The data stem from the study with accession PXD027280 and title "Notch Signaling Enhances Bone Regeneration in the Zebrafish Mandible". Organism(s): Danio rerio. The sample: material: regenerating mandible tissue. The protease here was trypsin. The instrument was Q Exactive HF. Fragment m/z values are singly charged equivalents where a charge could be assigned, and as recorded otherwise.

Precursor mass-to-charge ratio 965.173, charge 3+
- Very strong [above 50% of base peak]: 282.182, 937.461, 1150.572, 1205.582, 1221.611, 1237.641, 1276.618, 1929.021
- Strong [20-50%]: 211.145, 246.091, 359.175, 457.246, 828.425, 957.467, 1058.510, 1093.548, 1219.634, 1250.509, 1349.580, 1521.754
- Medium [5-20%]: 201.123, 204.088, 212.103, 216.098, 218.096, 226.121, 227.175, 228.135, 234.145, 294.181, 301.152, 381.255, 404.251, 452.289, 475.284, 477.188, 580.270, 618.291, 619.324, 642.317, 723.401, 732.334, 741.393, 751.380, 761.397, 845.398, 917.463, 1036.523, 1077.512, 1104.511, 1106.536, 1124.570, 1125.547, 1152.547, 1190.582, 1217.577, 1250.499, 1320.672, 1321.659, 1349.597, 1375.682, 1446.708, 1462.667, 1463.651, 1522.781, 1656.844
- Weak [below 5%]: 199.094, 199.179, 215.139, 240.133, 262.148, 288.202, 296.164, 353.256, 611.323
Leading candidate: GPSPVTLASQDALPIAVAFTESVNAYFK
Certainty: 99%
Elemental formula: C133H205N31O41
Calculated monoisotopic mass: 2892.4909 Da
Share of listed intensity explained: 41%
Bond coverage: 14 of 27
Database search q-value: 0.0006
Protein match: F-BAR domain only protein 2 (fcho2, Q502I9)
Protein positions: 569-596
Protein's organism: Danio rerio
Peak assignments: 282.182 (int ALP), 294.181 (y2), 301.152 (int SVN), 452.289 (int PIAVA), 457.246 (y3), 642.317 (y5), 723.401 (b8), 741.393 (y6), 828.425 (y7), 957.467 (y8), 1058.510 (y9), 1106.536 (b12-H2O), 1124.570 (b12), 1205.582 (y10), 1219.634 (b13-H2O), 1237.641 (b13), 1276.618 (y11), 1375.682 (y12), 1446.708 (y13), 1656.844 (y15)